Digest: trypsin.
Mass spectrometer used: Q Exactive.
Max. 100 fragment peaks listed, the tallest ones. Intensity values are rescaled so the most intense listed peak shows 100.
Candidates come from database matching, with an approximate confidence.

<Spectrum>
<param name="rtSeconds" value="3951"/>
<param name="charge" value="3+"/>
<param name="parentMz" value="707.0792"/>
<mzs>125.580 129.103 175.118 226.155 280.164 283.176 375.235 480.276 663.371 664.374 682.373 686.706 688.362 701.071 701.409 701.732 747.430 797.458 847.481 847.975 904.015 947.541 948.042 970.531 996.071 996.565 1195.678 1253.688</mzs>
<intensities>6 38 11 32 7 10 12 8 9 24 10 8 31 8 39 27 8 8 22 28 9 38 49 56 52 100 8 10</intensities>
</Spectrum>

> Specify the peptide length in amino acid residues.
The peptide has 20 residues.

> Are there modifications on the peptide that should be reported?
None.

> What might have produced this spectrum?
- KPSITVIQGPKPGKPTDLSR, very high, 99%

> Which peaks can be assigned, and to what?
175.118 y1 | 226.155 b2 | 283.176 GPK internal | 375.235 y3 | 682.373 y13-17(2+) | 688.362 y6 | 701.071 precursor-18(3+) | 701.409 precursor-17(3+) | 747.430 y14(2+) | 847.481 y16(2+) | 847.975 y16(2+)+i | 947.541 y18(2+) | 948.042 y18(2+)+i | 970.531 y9 | 996.071 y19(2+) | 996.565 y19(2+)+i | 1195.678 y11

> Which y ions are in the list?
y1, y3, y6, y9, y11, y14, y16, y18 and y19.

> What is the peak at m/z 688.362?
m/z 688.362 = y6; the last 6 residues (PTDLSR), charge 1+.